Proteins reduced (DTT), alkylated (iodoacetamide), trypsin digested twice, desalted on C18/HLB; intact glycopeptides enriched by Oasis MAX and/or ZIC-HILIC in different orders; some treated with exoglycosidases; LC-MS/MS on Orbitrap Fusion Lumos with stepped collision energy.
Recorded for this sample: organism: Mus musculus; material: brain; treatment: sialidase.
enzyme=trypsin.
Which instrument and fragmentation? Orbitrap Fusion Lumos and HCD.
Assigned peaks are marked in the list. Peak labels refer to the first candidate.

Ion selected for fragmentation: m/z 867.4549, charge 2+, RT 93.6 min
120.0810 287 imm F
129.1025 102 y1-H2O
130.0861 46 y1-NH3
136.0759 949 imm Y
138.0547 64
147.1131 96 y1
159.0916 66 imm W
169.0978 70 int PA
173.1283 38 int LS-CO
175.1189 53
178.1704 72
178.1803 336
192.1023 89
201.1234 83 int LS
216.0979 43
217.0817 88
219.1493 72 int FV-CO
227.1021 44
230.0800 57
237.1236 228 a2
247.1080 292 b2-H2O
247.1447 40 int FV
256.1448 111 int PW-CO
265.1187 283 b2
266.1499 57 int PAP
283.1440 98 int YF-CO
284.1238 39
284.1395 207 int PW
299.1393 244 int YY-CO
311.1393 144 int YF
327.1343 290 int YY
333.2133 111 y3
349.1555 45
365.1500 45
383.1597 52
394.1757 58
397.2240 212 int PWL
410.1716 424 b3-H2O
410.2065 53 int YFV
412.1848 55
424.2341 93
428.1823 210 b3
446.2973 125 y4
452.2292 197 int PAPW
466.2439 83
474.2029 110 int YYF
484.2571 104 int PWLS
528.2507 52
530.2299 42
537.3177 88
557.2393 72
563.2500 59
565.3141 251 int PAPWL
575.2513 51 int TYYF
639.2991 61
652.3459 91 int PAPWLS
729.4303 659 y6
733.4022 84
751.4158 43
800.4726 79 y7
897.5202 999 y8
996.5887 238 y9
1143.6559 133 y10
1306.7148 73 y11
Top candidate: YTYYFVPAPWLSVK
Match probability: 99%
Lower-ranked matches: none
Chemical formula: C89H120N16O20
Theoretical neutral mass: 1732.8865 Da
Bond coverage: 10 of 13
Precursor neutral mass: 1732.895 Da